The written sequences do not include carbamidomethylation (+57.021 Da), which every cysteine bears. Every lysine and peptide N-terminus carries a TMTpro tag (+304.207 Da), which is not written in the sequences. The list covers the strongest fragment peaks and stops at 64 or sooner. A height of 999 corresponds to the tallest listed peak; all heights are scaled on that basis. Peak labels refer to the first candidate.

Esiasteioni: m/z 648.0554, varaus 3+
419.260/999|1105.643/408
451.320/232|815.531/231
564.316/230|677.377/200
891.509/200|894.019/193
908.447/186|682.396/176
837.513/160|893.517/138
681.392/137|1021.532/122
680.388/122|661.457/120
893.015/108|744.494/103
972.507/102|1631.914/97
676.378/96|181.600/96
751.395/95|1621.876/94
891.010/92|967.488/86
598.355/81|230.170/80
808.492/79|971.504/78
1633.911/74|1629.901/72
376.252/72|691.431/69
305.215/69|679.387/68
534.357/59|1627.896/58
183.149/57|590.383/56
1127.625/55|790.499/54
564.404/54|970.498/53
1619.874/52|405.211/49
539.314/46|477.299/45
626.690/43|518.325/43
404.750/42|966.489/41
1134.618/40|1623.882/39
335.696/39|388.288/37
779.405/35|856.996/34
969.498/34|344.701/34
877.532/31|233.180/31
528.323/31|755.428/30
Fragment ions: whole tag 305.215 | b1 376.252 | y1 451.320 | b2 477.299 | y2 564.404 | b3 590.383 | y3 661.457 | b4 691.431 | b5 790.499 | y5 815.531 | b6 877.532 | b8 1127.625
Peptide matches:
- ATLTVSLDPGPLK plus a sodium ion in place of a proton (+21.982 Da), site not determined, high, 90%
Precursor neutral mass: 1941.144 Da

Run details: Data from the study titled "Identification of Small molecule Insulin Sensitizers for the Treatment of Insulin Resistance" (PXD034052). The sample material stems from Mus musculus. Proteolytic enzyme: trypsin. Spectra were acquired by HCD fragmentation; the instrument was Orbitrap Eclipse.